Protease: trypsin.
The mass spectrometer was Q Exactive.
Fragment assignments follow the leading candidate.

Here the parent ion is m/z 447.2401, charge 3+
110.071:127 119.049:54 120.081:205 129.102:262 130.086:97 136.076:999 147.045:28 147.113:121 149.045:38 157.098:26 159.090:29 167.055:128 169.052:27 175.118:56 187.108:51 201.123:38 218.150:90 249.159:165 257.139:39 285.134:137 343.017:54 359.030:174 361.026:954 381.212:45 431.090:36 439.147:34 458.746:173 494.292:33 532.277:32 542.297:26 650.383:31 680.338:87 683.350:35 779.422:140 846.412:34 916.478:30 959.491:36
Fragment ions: 110.071 (immonium H) | 120.081 (immonium F) | 129.102 (y1-H2O) | 130.086 (y1-NH3) | 136.076 (immonium Y) | 147.113 (y1) | 157.098 (int. GV) | 201.123 (y2-NH3) | 218.150 (y2) | 249.159 (a2) | 257.139 (int. FH-CO) | 285.134 (int. FH) | 381.212 (y3) | 458.746 (y8++) | 494.292 (y4) | 532.277 (y9++) | 650.383 (y6) | 779.422 (y7) | 846.412 (b7) | 916.478 (y8) | 959.491 (b8)
Peptide: YLFHEGVLYAK [0.99]
Molecular formula: C66H94N14O16; Calculated monoisotopic mass: 1338.6972 Da; Cleavages seen: 8 of 10; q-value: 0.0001